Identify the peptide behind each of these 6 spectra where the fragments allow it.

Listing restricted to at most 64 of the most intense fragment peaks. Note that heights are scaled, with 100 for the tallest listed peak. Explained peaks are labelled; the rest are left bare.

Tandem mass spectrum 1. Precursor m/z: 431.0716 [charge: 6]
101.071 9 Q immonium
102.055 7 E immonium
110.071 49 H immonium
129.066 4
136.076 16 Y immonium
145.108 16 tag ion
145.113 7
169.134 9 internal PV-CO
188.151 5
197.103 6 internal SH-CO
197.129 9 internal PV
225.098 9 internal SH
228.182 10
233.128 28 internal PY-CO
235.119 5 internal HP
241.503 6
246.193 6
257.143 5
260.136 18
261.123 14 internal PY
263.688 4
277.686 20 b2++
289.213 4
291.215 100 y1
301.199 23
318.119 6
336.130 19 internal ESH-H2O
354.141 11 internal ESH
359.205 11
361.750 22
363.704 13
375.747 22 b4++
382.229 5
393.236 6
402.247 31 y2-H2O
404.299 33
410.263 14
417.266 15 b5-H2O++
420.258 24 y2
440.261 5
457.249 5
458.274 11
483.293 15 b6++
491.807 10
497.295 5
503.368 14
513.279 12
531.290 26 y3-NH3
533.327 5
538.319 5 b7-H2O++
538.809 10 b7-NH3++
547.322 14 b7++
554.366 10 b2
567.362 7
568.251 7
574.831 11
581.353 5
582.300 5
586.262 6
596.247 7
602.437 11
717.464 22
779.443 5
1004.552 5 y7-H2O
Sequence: [iTRAQ4plex]-HK[iTRAQ4plex]PVTNQIESHPYLTQEK[iTRAQ4plex] [probable, 90%]
Monoisotopic mass: 2580.4026 Da; Share of listed intensity explained: 59%; Protein: Aldo-keto reductase family 1 member B7 (Akr1b7, P21300); Organism: Mus musculus; Order not fixed by the main ion series: H1-K2, P3-V4, T5-N6, I8-Q16

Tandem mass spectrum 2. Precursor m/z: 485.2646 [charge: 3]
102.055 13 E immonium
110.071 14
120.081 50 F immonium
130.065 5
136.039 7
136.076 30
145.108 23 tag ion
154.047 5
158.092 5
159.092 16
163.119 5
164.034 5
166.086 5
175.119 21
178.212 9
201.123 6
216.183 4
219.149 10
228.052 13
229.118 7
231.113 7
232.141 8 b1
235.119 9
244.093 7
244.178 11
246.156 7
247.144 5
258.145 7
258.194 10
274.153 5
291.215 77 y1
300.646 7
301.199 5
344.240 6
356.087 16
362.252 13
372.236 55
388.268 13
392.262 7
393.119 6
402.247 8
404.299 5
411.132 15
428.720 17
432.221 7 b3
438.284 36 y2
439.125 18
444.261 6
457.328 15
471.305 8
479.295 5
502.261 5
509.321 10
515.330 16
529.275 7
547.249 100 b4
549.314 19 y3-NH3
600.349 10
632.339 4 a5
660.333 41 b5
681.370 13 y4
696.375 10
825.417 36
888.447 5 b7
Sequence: [iTRAQ4plex]-SAEDLLDQFK[iTRAQ4plex] [secure, 99%]
Monoisotopic mass: 1452.7704 Da; Share of listed intensity explained: 42%; Protein: Cytoplasmic dynein 2 heavy chain 1 (Dync2h1, Q45VK7); Organism: Mus musculus; Order not fixed by the main ion series: A2-E3

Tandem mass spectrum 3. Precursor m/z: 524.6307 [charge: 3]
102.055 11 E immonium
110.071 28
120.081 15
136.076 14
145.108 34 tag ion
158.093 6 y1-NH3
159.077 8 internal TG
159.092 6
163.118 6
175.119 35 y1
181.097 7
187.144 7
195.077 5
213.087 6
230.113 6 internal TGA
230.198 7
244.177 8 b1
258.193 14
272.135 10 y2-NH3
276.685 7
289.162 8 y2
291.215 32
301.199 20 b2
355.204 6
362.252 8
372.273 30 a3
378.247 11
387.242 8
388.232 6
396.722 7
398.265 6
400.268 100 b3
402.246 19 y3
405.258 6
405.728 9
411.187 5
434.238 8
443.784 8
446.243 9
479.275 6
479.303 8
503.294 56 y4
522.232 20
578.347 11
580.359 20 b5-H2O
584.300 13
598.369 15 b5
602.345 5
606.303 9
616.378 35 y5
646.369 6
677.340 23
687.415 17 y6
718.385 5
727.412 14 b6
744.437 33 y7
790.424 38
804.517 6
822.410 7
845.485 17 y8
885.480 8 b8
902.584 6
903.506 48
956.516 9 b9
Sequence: [iTRAQ4plex]-VGVPTETGALTLNR [secure, 99%]
Monoisotopic mass: 1570.8801 Da; Share of listed intensity explained: 53%; Protein: 3-ketoacyl-CoA thiolase, mitochondrial (Acaa2, Q8BWT1); Organism: Mus musculus; Order not fixed by the main ion series: P4-T5

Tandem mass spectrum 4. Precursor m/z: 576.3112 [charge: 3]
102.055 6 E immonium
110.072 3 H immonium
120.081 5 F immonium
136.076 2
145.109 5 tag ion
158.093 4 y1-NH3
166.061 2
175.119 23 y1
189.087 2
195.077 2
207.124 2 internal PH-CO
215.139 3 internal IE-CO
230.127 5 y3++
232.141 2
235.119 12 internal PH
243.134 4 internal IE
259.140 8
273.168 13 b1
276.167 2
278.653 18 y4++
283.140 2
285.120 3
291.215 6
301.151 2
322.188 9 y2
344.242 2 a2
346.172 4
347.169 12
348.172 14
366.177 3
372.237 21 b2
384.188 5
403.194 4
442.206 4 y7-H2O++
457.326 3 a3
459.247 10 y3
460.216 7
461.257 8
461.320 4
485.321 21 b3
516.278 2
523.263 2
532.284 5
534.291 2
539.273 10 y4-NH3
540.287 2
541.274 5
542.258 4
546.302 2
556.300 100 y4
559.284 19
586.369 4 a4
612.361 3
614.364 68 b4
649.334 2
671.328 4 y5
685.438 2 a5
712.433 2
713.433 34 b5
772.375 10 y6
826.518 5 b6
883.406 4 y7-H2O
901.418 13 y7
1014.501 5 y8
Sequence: [iTRAQ4plex]-QVIEVLETDPHFR [secure, 99%]
Monoisotopic mass: 1725.9172 Da; Share of listed intensity explained: 75%; Protein: Nucleobindin-2 (Nucb2, P81117); Organism: Mus musculus; Order not fixed by the main ion series: none

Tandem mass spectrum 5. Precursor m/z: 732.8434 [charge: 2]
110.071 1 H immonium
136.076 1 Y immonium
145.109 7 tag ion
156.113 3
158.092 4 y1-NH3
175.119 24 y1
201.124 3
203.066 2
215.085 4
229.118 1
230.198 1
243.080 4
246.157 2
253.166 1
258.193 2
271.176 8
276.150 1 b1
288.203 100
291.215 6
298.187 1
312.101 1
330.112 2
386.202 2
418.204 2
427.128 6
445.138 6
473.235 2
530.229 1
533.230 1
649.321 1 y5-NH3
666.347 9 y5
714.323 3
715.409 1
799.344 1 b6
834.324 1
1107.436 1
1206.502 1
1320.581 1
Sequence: [iTRAQ4plex]-MYTGSDPWAHR [probable, 90%]
Monoisotopic mass: 1463.6738 Da; Share of listed intensity explained: 23%; Protein: Cytosolic 5'-nucleotidase 1B (Nt5c1b, Q91YE9); Organism: Mus musculus; Order not fixed by the main ion series: Y2-D6, P7-H10

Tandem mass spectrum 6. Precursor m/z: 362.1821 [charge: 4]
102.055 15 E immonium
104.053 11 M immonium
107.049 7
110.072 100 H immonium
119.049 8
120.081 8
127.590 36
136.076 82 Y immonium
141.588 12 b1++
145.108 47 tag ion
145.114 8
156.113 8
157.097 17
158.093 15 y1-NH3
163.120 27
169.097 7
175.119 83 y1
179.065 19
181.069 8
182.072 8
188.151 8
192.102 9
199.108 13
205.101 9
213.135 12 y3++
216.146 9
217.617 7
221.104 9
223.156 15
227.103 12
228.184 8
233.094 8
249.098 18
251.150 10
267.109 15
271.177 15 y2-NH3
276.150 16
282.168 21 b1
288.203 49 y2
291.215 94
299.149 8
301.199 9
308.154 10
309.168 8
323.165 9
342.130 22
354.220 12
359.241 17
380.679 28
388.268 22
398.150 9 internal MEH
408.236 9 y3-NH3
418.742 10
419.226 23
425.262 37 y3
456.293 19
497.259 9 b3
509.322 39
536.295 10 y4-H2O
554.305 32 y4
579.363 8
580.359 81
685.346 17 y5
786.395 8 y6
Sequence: [iTRAQ4plex]-HTNYTMEHIR [uncertain, 50%]; alternatively [iTRAQ4plex]-HTNYTMEHLR [uncertain, 50%]
Mass alone cannot separate the I and L versions.

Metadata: The sample under study is from Mus musculus. Sample details: material: sperm; itraq mix: Cmtm4 knockout and wild type. Digestion of the proteins employed trypsin. Note that the instrument was Q Exactive.